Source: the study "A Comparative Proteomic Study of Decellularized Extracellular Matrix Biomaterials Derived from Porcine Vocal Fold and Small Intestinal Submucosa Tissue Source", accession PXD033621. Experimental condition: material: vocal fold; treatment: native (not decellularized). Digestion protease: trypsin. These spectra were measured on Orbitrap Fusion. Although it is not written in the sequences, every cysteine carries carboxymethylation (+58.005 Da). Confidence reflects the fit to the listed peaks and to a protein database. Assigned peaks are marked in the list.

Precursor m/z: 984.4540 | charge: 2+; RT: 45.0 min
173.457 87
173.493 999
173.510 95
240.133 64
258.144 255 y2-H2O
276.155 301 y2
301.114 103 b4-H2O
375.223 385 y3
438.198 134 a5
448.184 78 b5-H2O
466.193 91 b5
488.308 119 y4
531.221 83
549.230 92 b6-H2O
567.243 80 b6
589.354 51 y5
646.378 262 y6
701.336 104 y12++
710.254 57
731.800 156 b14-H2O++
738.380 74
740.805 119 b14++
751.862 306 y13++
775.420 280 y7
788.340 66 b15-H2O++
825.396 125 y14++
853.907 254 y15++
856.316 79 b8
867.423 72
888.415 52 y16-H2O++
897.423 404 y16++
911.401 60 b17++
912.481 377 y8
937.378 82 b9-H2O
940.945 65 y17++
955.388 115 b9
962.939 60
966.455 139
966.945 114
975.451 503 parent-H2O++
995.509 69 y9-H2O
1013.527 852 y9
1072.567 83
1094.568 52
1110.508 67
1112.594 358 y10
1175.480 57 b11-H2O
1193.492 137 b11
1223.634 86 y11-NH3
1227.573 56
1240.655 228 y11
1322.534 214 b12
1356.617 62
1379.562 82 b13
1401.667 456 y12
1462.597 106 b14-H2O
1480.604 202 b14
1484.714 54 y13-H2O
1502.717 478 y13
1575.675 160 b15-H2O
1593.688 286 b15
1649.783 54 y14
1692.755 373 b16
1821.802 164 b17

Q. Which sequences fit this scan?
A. SSSGFTCQVTHEGTIVEK
Assignment confidence: very high

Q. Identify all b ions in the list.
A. b5, b6, b8, b9, b11, b12, b13, b14, b15, b16 and b17.